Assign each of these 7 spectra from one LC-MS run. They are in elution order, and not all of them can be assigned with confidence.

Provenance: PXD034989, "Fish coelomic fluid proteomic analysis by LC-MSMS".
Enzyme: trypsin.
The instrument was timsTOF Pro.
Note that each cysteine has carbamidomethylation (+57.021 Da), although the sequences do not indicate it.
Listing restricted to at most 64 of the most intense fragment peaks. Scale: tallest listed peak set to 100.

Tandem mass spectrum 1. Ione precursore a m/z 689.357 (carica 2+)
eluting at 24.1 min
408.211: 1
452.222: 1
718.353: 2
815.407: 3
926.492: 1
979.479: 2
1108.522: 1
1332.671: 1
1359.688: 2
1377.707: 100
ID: IREPSTLEYNR - good, 90%
Modified residues: none
Calculated monoisotopic mass: 1376.7048 Da
Backbone bonds with an ion: 3 of 10
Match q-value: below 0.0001
What each peak is: 452.222 y3 | 979.479 y8 | 1108.522 y9 | 926.492 b8 | 1377.707 parent

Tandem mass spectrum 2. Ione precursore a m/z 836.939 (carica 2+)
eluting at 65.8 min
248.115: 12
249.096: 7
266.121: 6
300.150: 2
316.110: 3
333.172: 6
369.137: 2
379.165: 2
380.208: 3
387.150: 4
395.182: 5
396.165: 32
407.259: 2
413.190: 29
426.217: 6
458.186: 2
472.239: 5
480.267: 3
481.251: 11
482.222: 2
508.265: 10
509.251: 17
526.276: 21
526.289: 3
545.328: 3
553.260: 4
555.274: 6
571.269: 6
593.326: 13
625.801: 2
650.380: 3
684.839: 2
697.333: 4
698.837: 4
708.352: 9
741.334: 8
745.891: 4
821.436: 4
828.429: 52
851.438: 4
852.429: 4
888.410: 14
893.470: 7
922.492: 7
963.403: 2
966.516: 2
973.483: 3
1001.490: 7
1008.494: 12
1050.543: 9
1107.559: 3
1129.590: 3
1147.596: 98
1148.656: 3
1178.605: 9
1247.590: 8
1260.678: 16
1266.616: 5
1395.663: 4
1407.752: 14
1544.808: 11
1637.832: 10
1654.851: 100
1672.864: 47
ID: QHFLPGATLDGEFIK - firm, 99%
Modified residues: none
Calculated monoisotopic mass: 1671.8621 Da
Backbone bonds with an ion: 10 of 14
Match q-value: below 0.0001
What each peak is: 407.259 y3 | 593.326 y5 | 708.352 y6 | 821.436 y7 | 922.492 y8 | 1050.543 y10 | 1147.596 y11 | 1260.678 y12 | 1407.752 y13 | 1544.808 y14 | 266.121 b2 | 413.190 b3 | 526.276 b4 | 852.429 b8 | 1266.616 b12 | 1129.590 y11-H2O | 248.115 b2-H2O | 249.096 b2-NH3 | 395.182 b3-H2O | 396.165 b3-NH3 | 508.265 b4-H2O | 509.251 b4-NH3 | 1395.663 b13-H2O | 698.837 b13-NH3²⁺ | 828.429 parent-NH3²⁺ | 1672.864 parent | 555.274 PGATLD internal

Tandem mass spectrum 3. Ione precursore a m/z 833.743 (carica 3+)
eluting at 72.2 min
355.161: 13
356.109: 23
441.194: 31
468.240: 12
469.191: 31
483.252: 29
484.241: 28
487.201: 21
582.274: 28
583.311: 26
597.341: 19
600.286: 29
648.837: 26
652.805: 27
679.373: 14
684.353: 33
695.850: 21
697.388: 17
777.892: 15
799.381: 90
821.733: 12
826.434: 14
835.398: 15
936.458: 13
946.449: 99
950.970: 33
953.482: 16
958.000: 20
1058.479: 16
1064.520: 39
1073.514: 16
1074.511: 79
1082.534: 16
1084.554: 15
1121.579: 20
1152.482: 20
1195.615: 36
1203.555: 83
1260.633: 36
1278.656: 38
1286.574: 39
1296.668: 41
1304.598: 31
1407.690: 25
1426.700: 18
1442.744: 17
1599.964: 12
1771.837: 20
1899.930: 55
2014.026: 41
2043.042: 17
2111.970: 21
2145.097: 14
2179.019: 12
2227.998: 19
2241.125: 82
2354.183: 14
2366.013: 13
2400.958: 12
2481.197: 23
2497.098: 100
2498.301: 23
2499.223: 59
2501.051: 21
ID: EEDIIKPEQITEQFDTVSYSK - firm, 99%
Modified residues: none
Calculated monoisotopic mass: 2498.2064 Da
Backbone bonds with an ion: 13 of 20
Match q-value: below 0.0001
What each peak is: 484.241 y4 | 583.311 y5 | 684.353 y6 | 799.381 y7 | 946.449 y8 | 1074.511 y9 | 1203.555 y10 | 1304.598 y11 | 652.805 y11²⁺ | 1771.837 y15 | 1899.930 y16 | 2241.125 y19 | 487.201 b4 | 600.286 b5 | 1082.534 b9 | 1195.615 b10 | 1296.668 b11 | 648.837 b11²⁺ | 1286.574 y11-H2O | 356.109 b3-H2O | 469.191 b4-H2O | 582.274 b5-H2O | 936.458 b8-H2O | 1064.520 b9-H2O | 1278.656 b11-H2O | 1407.690 b12-H2O | 2499.223 parent | 355.161 PEQ internal | 483.252 KPEQ internal

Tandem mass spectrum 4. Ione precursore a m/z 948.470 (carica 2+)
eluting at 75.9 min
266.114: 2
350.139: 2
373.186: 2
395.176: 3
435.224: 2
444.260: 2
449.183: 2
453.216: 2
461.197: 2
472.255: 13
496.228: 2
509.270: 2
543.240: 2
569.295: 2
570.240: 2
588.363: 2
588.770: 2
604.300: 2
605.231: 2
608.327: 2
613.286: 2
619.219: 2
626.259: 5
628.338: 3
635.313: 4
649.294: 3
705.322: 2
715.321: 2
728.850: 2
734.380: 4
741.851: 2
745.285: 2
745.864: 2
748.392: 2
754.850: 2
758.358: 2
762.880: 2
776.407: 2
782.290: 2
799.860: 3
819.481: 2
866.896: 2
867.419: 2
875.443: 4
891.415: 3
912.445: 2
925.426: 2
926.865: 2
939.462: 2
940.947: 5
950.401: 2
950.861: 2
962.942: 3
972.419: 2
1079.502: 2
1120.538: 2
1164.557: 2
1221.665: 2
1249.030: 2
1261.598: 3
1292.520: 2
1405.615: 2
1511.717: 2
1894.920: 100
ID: FPQVYVGDDVTLICNR - good, 90%
Modified residues: only the fixed ones
Calculated monoisotopic mass: 1894.9247 Da
Backbone bonds with an ion: 5 of 15
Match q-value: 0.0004
What each peak is: 776.407 y6 | 1261.598 y11 | 373.186 b3 | 472.255 b4 | 635.313 b5 | 734.380 b6 | 1120.538 b10 | 444.260 a4 | 939.462 parent-H2O²⁺

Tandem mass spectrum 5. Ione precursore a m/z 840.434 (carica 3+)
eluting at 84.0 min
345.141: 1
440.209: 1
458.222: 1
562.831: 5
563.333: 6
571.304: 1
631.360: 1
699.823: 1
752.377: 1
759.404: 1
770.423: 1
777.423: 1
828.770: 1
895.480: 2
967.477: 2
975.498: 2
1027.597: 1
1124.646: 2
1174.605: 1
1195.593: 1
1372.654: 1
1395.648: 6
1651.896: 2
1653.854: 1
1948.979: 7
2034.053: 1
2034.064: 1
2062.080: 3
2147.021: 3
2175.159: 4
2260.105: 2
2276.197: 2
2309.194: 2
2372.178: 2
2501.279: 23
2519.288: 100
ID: ENTLICHVSGFHPPDITIDLLK - firm, 99%
Modified residues: only the fixed ones
Calculated monoisotopic mass: 2518.2890 Da
Backbone bonds with an ion: 11 of 21
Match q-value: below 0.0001
What each peak is: 1027.597 y9 | 1124.646 y10 | 562.831 y10²⁺ | 631.360 y11²⁺ | 1651.896 y15 | 1948.979 y17 | 2062.080 y18 | 2175.159 y19 | 2276.197 y20 | 759.404 y20³⁺ | 345.141 b3 | 458.222 b4 | 571.304 b5 | 967.477 b8 | 1395.648 b12 | 2147.021 b19 | 2260.105 b20 | 440.209 b4-H2O | 2519.288 parent | 563.333 y10²⁺+i

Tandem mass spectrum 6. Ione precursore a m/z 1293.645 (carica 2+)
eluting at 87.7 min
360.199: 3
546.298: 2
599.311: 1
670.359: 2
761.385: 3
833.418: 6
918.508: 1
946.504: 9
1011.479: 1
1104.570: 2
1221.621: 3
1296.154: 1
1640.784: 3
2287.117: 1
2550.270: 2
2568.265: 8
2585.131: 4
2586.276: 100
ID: GLEWIAYIGTSSSPISYSQSVQGR - good, 90%
Modified residues: none
Calculated monoisotopic mass: 2585.2762 Da
Backbone bonds with an ion: 11 of 23
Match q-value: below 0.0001
What each peak is: 360.199 y3 | 546.298 y5 | 761.385 y7 | 1011.479 y9 | 1221.621 y11 | 1640.784 y16 | 2287.117 y21 | 599.311 b5 | 670.359 b6 | 833.418 b7 | 946.504 b8 | 1104.570 b10 | 918.508 a8 | 2586.276 parent

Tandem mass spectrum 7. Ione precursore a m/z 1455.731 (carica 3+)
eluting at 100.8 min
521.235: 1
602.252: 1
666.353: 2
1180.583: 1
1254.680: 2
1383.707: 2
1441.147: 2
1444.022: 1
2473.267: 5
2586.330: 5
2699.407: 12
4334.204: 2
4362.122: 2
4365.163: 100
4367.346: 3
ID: ISDDKVQILELPYNGDDITMVLILPTEGTTLSEVMENMK - tentative, 60%
What each peak is: 521.235 y4 | 1254.680 b11 | 1180.583 b21²⁺ | 2473.267 b22 | 2586.330 b23 | 2699.407 b24 | 4365.163 parent